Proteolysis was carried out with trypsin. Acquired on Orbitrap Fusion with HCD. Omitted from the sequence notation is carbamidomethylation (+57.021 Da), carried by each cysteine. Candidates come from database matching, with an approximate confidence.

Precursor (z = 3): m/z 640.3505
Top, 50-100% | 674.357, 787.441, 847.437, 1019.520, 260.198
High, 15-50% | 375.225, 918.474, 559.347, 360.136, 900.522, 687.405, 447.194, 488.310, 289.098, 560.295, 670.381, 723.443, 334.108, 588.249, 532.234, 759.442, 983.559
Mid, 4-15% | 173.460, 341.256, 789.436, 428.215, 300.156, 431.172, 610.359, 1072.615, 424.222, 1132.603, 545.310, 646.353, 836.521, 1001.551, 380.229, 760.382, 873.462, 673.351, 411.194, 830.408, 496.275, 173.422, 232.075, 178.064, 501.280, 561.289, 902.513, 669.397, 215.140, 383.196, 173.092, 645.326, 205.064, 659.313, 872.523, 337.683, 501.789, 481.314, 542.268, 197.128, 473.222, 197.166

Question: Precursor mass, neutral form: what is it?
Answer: In daltons, 1918.030, from (m/z − 1.00728) × 3.

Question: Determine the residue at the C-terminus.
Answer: K, that is, lysine.

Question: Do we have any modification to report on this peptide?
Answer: Yes, the following: oxidation on M5.

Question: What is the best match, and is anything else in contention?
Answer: KVIGM(+15.99)ELITACQAIDLK
Conf.: firm

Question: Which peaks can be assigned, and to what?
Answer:
mz,ion
173.092,internal TA
197.128,internal IT-H2O
205.064,internal GM(+15.99)
215.140,internal IT
232.075,internal AC
260.198,y2
289.098,internal CQ
300.156,internal AID
334.108,internal GM(+15.99)E
337.683,b6^2
341.256,b3
360.136,internal ACQ
375.225,y3
424.222,y7^2
428.215,internal QAID
431.172,internal ACQA
447.194,internal IGM(+15.99)E
473.222,internal CQAI
481.314,b5-CH4SO
488.310,y4
545.310,b5
559.347,y5
610.359,b6-CH4SO
669.397,y6-H2O
670.381,y6-NH3
674.357,b6
687.405,y6
723.443,b7-CH4SO
759.442,a7
787.441,b7
830.408,y7-NH3
847.437,y7
900.522,b8
918.474,y8
983.559,b9-H2O
1019.520,y9
1072.615,b10
1132.603,y10

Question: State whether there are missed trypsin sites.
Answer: 1 (after K1).

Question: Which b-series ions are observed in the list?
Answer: b3, b5, b6, b7, b8 and b10.

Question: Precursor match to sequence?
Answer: m/z calculated: 640.3495. Resulting error: +1.5 ppm.

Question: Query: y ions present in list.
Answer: y2, y3, y4, y5, y6, y7, y8, y9 and y10.